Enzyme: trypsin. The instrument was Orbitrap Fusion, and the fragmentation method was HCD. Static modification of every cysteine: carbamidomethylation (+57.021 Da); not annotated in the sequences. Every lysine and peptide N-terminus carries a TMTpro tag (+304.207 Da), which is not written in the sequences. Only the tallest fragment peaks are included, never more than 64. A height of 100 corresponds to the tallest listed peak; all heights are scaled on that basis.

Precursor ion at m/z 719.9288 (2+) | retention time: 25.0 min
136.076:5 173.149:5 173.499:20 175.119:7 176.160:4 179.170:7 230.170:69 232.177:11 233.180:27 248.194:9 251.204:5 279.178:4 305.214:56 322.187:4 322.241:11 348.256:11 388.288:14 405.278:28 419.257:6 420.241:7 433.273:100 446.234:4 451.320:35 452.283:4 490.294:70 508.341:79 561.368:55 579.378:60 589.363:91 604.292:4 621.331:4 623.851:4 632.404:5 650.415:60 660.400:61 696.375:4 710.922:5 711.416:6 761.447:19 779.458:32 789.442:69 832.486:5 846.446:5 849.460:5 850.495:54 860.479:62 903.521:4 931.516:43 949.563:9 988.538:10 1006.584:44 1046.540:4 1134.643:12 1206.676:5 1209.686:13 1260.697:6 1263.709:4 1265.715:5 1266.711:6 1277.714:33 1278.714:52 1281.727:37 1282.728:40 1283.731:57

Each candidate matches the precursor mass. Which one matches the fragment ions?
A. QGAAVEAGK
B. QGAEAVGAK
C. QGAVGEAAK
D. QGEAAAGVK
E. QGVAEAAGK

Best fit: E
How many b and y ions does each candidate match? 10 for A, 8 for B, 8 for C, 6 for D and 16 for E.

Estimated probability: 0.99
Fragment ions:
ion	m/z
y1+	451.320
y2+	508.341
y3+	579.378
y4+	650.415
y5+	779.458
y6+	850.495
y7+	949.563
y8+	1006.584
b1+	433.273
b2+	490.294
b3+	589.363
b4+	660.400
b5+	789.442
b6+	860.479
b7+	931.516
b8+	988.538
y4-H2O+	632.404
y5-H2O+	761.447
y6-H2O+	832.486
a1+	405.278
a3+	561.368
a7+	903.521
parent-H2O++	710.922
parent-NH3++	711.416
cleaved tag	305.214